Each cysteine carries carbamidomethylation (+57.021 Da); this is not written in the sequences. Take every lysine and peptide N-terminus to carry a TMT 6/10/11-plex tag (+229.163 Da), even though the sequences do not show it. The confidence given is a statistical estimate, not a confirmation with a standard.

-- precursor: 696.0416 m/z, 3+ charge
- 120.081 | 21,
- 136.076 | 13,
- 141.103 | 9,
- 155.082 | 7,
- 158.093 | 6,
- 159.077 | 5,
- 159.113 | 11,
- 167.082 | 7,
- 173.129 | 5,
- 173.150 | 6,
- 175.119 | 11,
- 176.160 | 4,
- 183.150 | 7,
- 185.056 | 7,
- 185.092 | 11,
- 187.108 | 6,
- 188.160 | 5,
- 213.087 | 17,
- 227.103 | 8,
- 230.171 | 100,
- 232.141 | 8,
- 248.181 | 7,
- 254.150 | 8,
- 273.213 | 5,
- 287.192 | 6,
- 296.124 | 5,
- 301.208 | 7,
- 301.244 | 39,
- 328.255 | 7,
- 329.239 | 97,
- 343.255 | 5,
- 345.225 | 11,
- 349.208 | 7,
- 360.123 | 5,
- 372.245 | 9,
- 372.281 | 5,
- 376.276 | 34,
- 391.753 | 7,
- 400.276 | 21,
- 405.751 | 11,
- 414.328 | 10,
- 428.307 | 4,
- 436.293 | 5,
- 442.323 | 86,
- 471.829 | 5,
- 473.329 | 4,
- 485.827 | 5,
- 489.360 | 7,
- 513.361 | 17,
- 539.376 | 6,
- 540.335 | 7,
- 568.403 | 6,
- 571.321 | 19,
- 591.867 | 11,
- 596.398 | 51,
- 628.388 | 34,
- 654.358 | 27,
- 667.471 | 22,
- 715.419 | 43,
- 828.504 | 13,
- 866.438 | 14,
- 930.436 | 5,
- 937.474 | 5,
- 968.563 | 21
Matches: {"GLIDSLASVAPDM[Oxidation]PEIGR": "99%"}
Modified residues: oxidation on M13 | Formula: C87[13C]4H153N22[15N]O30S | Monoisotopic mass: 2085.0979 Da | Precursor mass error: +2.4 ppm | Bond coverage: 11 of 17 | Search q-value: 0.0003 | Protein: CRAL-TRIO domain-containing protein (EMIHUDRAFT_349824, R1EAZ3) | Protein positions: 52-69 | Organism: Emiliania huxleyi | Observed mass: 2085.103 Da
What each peak is:
- y1, 175.119
- y2, 232.141
- y3, 345.225
- y5, 571.321
- y8, 930.436
- b1, 287.192
- b2, 400.276
- b3, 513.361
- b4, 628.388
- b5, 715.419
- b6, 828.504
- y1-NH3, 158.093
- y6-CH4SO, 654.358
- y8-CH4SO, 866.438
- y9-CH4SO, 937.474
- b8-H2O, 968.563
- a2, 372.281
- internal PDM[Oxidation], 360.123
- cleaved tag, 230.171

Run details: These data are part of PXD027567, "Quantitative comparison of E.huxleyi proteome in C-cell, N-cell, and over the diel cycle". The sample is from Emiliania huxleyi. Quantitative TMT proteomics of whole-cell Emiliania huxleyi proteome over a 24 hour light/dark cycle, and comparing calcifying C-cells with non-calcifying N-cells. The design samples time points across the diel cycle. The proteins had been digested by trypsin. Run on Q Exactive HF, fragmented with HCD.